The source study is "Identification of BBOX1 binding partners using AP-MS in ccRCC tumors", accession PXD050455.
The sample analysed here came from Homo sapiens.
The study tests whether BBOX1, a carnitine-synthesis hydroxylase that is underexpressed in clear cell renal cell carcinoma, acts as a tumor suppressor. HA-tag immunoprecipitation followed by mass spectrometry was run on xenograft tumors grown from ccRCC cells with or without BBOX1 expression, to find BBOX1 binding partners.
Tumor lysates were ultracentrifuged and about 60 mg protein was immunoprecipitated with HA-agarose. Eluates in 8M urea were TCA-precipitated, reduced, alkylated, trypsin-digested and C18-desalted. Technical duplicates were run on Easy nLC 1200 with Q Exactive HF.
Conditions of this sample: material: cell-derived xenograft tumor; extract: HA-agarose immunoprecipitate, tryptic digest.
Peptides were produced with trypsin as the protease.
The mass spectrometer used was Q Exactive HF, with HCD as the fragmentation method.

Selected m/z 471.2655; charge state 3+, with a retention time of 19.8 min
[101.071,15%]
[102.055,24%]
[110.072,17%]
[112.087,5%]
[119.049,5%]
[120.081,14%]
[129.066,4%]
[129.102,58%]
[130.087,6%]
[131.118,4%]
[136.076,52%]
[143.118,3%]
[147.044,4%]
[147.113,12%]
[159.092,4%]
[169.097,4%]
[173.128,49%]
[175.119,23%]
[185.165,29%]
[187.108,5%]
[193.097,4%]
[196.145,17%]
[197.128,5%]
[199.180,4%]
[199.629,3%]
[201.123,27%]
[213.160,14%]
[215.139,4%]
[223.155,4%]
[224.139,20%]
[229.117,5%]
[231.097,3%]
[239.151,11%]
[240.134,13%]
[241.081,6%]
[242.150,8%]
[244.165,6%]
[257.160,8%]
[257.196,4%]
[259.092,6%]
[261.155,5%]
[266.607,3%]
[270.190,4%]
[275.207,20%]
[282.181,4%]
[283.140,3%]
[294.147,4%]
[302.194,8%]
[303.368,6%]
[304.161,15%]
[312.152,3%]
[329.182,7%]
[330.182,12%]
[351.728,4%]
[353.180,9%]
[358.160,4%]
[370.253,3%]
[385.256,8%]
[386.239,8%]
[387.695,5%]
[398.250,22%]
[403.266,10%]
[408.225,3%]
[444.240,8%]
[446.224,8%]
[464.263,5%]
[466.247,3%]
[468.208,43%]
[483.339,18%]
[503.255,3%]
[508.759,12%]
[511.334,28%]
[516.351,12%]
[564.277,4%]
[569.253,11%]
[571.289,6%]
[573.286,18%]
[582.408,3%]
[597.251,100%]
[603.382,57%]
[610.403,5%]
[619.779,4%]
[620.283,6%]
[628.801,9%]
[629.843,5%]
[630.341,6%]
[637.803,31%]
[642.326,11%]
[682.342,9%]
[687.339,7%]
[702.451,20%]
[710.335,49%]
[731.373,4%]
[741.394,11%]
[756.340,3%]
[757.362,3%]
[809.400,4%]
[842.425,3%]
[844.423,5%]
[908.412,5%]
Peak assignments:
mz,ion
101.071,imm Q
102.055,imm E
129.102,y1-H2O
130.087,y1-NH3
147.113,y1
241.081,b2
257.196,y2-H2O
275.207,y2
351.728,y6^2
468.208,b4
569.253,a5
597.251,b5
682.342,a6
702.451,y6
710.335,b6
Candidates:
- [-17.0265]-QENIELGEKLKK [85%]
Modified residues: cyclisation to pyroglutamate on the N-terminus; Monoisotopic mass: 1410.7718 Da; Error: +2.0 ppm; Backbone bonds with an ion: 6 of 11; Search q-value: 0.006; Measured neutral mass: 1410.775 Da